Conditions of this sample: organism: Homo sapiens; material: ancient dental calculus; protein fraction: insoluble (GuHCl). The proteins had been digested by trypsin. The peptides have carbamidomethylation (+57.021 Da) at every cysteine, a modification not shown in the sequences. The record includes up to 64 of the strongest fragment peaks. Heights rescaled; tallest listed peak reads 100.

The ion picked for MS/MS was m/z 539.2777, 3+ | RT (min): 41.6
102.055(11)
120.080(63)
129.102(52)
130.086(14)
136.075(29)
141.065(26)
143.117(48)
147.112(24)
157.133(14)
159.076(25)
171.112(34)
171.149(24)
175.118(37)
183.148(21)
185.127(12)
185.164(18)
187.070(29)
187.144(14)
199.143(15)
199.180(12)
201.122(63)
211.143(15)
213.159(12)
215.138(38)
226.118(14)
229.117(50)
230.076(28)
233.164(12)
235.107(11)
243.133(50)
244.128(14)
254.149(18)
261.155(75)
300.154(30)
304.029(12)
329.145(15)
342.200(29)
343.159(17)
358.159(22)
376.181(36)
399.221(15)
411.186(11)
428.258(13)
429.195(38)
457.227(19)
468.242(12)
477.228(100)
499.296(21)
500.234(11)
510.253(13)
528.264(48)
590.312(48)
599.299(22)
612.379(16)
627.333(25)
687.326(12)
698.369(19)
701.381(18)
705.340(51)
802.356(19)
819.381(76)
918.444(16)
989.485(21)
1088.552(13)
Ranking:
  ADLEVVAVNDLTDNK, probability 0.50
  ADIEVVAVNDLTDNK, probability 0.50
These differ only by I and L, which have the same mass.
Marked peaks for the first candidate:
102.055(11) [imm. E]
120.080(63) [n/a]
129.102(52) [y1-H2O+]
130.086(14) [y1-NH3+]
136.075(29) [n/a]
141.065(26) [n/a]
143.117(48) [int VA-CO]
147.112(24) [y1+]
157.133(14) [n/a]
159.076(25) [a2+]
171.112(34) [int VA]
171.149(24) [int VV-CO]
175.118(37) [n/a]
183.148(21) [n/a]
185.127(12) [n/a]
185.164(18) [n/a]
187.070(29) [b2+]
187.144(14) [int LT-CO]
199.143(15) [int VV]
199.180(12) [n/a]
201.122(63) [int DL-CO]
211.143(15) [n/a]
213.159(12) [n/a]
215.138(38) [int LT]
226.118(14) [n/a]
229.117(50) [int DL]
230.076(28) [int ND]
233.164(12) [n/a]
235.107(11) [n/a]
243.133(50) [int LE]
244.128(14) [y2-NH3+]
254.149(18) [n/a]
261.155(75) [y2+]
300.154(30) [b3+]
304.029(12) [n/a]
329.145(15) [int VND]
342.200(29) [int LEV]
343.159(17) [int NDL]
358.159(22) [int DLE]
376.181(36) [y3+]
399.221(15) [int EVVA]
411.186(11) [b4-H2O+]
428.258(13) [n/a]
429.195(38) [b4+]
457.227(19) [int DLEV]
468.242(12) [n/a]
477.228(100) [y4+]
499.296(21) [n/a]
500.234(11) [n/a]
510.253(13) [b5-H2O+]
528.264(48) [b5+]
590.312(48) [y5+]
599.299(22) [n/a]
612.379(16) [n/a]
627.333(25) [b6+]
687.326(12) [y6-H2O+]
698.369(19) [b7+]
701.381(18) [n/a]
705.340(51) [y6+]
802.356(19) [y7-NH3+]
819.381(76) [y7+]
918.444(16) [y8+]
989.485(21) [y9+]
1088.552(13) [y10+]